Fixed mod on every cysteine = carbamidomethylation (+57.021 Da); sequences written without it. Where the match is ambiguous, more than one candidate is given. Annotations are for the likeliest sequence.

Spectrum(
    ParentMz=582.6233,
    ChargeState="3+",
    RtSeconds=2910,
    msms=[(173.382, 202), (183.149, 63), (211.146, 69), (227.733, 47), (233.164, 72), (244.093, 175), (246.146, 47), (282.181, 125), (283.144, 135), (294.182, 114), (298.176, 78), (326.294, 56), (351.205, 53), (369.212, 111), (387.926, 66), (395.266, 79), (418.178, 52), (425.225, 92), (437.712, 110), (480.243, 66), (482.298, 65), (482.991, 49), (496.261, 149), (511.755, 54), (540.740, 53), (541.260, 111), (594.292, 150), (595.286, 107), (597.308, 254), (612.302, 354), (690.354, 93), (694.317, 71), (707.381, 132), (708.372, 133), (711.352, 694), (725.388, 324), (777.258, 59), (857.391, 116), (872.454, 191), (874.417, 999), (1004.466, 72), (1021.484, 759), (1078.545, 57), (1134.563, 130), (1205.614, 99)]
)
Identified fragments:
mz,ion
294.182,y2
425.225,y3
496.261,y4
597.308,y5
711.352,y6
874.417,y7
437.712,y7(2+)
1021.484,y8
1134.563,y9
1205.614,y10
708.372,y12(2+)
244.093,b2
541.260,b5
612.302,b6
725.388,b7
872.454,b8
694.317,y6-NH3
857.391,y7-NH3
1004.466,y8-NH3
594.292,b6-H2O
707.381,b7-H2O
183.149,internal PL-CO
211.146,internal PL
282.181,internal PLA
298.176,internal SPL
369.212,internal SPLA
395.266,internal PLAL
418.178,internal NTAM
Possible peptides:
1) DQSPLALFYNTAMFK, confident, 99%
Modifications: none
Monoisotopic mass: 1744.8494 Da
Mass error: -0.8 ppm
Explained intensity: 82%
Bonds covered: 11 of 14
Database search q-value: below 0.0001
Source protein: Multiple sugar-binding protein (msmE, A0A0D8FU92)
Protein positions: 117-131
Observed mass: 1744.848 Da

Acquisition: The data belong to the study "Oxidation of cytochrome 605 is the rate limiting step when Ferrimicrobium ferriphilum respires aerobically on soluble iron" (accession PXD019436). Sample from Ferrimicrobium acidiphilum DSM 19497. Recorded for this sample: strain: DSM 19497; material: cells. Digested with trypsin. Measured on Orbitrap Fusion (HCD).